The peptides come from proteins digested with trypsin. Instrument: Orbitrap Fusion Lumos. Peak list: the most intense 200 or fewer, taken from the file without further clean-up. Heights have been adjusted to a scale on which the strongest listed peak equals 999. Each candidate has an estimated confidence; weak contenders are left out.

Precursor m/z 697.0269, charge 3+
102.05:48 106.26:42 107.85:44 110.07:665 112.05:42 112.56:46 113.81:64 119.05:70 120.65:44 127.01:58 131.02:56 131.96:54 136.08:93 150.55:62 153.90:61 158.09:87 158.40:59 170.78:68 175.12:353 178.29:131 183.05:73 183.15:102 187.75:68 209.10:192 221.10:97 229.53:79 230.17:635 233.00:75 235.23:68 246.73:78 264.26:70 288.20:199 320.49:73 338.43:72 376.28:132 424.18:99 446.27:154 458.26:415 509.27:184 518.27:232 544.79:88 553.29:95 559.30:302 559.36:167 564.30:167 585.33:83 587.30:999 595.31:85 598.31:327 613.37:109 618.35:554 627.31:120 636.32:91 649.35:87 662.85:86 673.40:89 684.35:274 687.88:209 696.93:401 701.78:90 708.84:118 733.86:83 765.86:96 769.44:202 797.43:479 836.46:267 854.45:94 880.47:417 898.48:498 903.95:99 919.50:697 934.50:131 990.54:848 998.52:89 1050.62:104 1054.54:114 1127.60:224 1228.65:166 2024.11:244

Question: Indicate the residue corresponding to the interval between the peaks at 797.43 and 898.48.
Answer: The observed gap, 101.05, agrees with the residue mass of threonine (T), 101.05.

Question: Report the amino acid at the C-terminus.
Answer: Arginine, i.e. R.

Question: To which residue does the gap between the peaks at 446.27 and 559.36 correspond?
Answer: That is a gap of 113.09, so it matches leucine or isoleucine (L/I) (residue mass 113.08).

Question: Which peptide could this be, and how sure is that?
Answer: (+229.16)-NNEPLTHAM(+15.99)YNLASLR
Certainty: confident
Alternatives: none

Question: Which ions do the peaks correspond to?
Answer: imm(E) at 102.05 | imm(H) at 110.07 | imm(Y) at 136.08 | y1-17 at 158.09 | y1 at 175.12 | int(HA) at 209.10 | whole tag at 230.17 | y2 at 288.20 | y4 at 446.27 | b2 at 458.26 | b7-18^2 at 509.27 | b7^2 at 518.27 | b8-18^2 at 544.79 | a3 at 559.30 | y5 at 559.36 | b3 at 587.30 | b9^2 at 627.31 | y6 at 673.40 | b4 at 684.35 | b10^2 at 708.84 | b11^2 at 765.86 | a5 at 769.44 | b5 at 797.43 | y7 at 836.46 | b6-18 at 880.47 | b6 at 898.48 | y8-64 at 919.50 | y9-64 at 990.54 | y9 at 1054.54 | y10-64 at 1127.60 | y11-64 at 1228.65

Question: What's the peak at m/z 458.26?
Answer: It is b2 at m/z 458.26: the first 2 residues (NN), charge 1+.

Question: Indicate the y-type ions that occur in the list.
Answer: y1, y2, y4, y5, y6, y7 and y9.

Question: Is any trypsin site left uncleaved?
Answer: No.